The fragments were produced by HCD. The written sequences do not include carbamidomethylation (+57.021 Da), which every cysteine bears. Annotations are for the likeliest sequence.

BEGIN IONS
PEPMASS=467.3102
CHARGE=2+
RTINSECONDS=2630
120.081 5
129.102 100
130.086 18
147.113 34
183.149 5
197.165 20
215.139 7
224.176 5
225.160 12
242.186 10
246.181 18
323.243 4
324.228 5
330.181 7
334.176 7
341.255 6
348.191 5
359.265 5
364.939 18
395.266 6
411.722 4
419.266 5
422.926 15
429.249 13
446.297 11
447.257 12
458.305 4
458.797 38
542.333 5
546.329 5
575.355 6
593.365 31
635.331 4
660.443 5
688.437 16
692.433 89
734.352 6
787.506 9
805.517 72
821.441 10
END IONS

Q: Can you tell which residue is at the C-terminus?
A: K (lysine).

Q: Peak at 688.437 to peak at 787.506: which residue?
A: The spacing comes out at 99.069. That corresponds to valine (V), residue mass 99.068.

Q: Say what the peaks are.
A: {"120.08": "Imm-F", "129.10": "y1-H2O", "130.09": "y1-NH3", "147.11": "y1", "215.14": "y4-NH3²⁺", "224.18": "b2-H2O", "225.16": "b2-NH3", "242.19": "b2", "246.18": "y2", "323.24": "b3-H2O", "324.23": "b3-NH3", "330.18": "internal-FSL-H2O", "334.18": "internal-VFS", "341.26": "b3", "348.19": "internal-FSL", "359.27": "y3", "446.30": "y4", "447.26": "internal-LVFS", "458.31": "p-H2O²⁺", "458.80": "p-NH3²⁺", "575.36": "b5", "593.37": "y5", "660.44": "a6", "688.44": "b6", "692.43": "y6", "787.51": "b7", "805.52": "y7"}

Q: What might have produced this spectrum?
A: KLVFSLVK
Est. probability: 0.99

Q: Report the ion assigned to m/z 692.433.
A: At m/z 692.433: y6, corresponding to the last 6 residues (VFSLVK), charge 1+.

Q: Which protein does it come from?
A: Sex comb on midleg-like protein 4 (SCML4, Q8N228), residues 146 to 153.

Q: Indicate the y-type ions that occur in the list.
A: y1, y2, y3, y4, y5, y6 and y7.